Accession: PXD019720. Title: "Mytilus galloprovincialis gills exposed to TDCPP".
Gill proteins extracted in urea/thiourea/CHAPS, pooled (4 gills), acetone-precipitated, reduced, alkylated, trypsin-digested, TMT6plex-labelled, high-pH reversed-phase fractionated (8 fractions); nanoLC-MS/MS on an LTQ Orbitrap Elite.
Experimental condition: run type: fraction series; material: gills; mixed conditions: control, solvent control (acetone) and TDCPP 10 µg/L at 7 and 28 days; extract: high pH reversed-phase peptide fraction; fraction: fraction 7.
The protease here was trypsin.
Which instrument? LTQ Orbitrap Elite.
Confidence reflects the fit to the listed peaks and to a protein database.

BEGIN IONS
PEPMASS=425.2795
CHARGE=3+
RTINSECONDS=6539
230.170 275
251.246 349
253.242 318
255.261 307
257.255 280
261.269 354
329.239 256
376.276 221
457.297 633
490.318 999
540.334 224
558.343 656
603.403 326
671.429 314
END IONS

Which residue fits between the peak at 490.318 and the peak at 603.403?
Here the gap is 113.085, a match for leucine or isoleucine (L/I) with its residue mass of 113.084.

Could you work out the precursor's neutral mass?
Result 1272.817 Da; calc: (m/z − 1.00728) × 3.

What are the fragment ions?
ion	m/z
y1 +K[TMT6plex]	376.276
y2 +N	490.318
y3 +I	603.403
b1 +[TMT6plex]-V	329.239
b2 +Q	457.297
b3 +T	558.343
b4 +L	671.429
b3-H2O	540.334
cleaved tag	230.170

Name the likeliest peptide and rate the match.
1. [TMT6plex]-VQTLINK[TMT6plex] - 99%

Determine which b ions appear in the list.
b1, b2, b3 and b4.

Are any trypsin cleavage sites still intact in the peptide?
Zero missed sites.